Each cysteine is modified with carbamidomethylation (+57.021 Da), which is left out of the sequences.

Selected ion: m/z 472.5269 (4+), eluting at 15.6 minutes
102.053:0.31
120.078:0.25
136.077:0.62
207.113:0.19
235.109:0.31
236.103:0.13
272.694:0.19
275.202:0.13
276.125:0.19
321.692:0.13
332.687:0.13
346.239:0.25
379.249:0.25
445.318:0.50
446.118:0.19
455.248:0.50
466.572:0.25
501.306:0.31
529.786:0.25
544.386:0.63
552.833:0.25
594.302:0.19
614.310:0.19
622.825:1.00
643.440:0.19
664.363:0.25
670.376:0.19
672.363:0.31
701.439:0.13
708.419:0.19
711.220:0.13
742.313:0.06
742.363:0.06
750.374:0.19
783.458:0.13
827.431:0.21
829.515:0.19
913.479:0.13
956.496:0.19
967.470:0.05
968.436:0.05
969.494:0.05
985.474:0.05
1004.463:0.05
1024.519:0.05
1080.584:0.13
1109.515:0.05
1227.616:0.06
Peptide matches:
  KIHQYLFQEGVVVAKK (0.99)
Chemical formula: C89H143N23O22; Theoretical neutral mass: 1886.0778 Da; Precursor error: +0.4 ppm; Share of listed intensity explained: 53%; Bond coverage: 8 of 15; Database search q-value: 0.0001; Neutral mass: 1886.078 Da
Annotated peaks: 346.239 (y3); 445.318 (y4); 544.386 (y5); 272.694 (y5++); 643.440 (y6); 829.515 (y8); 552.833 (y10++); 379.249 (b3); 670.376 (b5); 783.458 (b6); 529.786 (b8++); 622.825 (b10++); 672.363 (b11++); 913.479 (b7-NH3); 1227.616 (b10-NH3); 614.310 (b10-NH3++); 120.078 (imm(F)); 136.077 (imm(Y))

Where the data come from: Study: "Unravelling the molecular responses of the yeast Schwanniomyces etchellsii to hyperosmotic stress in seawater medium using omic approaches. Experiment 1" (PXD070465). Conditions of this sample: organism: Schwanniomyces etchellsii; strain: CECT 11406; material: yeast cells. Enzyme used for proteolysis: trypsin. Note that the instrument was TripleTOF 6600+.